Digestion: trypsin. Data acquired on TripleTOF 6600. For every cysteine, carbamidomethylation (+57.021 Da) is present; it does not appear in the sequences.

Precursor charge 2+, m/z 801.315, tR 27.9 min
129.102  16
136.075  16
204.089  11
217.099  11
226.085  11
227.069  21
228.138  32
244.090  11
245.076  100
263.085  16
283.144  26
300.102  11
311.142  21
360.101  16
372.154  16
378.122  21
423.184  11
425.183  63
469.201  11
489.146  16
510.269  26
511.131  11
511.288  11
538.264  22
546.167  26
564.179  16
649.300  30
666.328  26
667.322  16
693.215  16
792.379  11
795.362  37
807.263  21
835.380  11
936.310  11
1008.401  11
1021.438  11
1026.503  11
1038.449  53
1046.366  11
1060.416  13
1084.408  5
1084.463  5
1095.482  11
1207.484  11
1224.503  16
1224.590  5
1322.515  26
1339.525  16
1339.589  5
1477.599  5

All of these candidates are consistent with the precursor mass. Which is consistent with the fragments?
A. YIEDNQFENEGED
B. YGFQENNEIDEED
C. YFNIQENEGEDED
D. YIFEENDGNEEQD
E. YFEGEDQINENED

(C)

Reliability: 99%
Annotation: 245.076 y2-H2O+; 425.183 b3+; 1038.449 b8+; 795.362 b6+; 649.300 b5-NH3+; 283.144 a2+; 510.269 a4+; 546.167 y5-H2O+; 666.328 b5+; 1322.515 b11-NH3+; 538.264 b4+; 807.263 y7+; 311.142 b2+; 378.122 y3+; 1224.503 b10+; 136.075 Y immonium; 263.085 y2+; 360.101 y3-H2O+; 372.154 int. QEN; 489.146 y4-H2O+; 564.179 y5+; 693.215 y6+; 1339.525 b11+; 1021.438 b8-NH3+; 244.090 int. EN; 936.310 y8+; 1046.366 y9-H2O+; 1095.482 b9+; 1207.484 b10-NH3+